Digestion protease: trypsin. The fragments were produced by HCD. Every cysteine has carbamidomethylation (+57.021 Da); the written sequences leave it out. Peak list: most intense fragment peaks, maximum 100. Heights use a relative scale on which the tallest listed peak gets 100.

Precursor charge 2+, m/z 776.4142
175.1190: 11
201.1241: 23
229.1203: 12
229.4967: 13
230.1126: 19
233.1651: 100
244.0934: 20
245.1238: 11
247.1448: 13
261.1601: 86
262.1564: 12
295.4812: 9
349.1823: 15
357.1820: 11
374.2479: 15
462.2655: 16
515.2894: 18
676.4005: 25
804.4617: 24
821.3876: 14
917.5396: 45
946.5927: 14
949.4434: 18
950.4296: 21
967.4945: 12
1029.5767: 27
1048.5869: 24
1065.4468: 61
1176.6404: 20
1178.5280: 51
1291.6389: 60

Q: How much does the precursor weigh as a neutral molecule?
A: 1550.814 Da, where the mass equals 2 times (m/z − 1.00728).

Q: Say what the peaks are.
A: 233.1651: a2, 261.1601: b2, 917.5396: y8, 676.4005: y6, 1048.5869: y9, 804.4617: y7, 201.1241: IS internal, 244.0934: DQ internal, 1176.6404: y10, 230.1126: QT internal, 462.2655: y4, 349.1823: y3, 229.1203: LD internal, 245.1238: y2-17, 175.1190: y1

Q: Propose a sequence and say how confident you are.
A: FLDQMLQTIISSR (prob. 0.99)
Apparently also in the isolation window: LFILDEADEMLSR (2+, m/z 776.39): 821.3876: y7, 950.4296: y8, 1065.4468: y9, 1178.5280: y10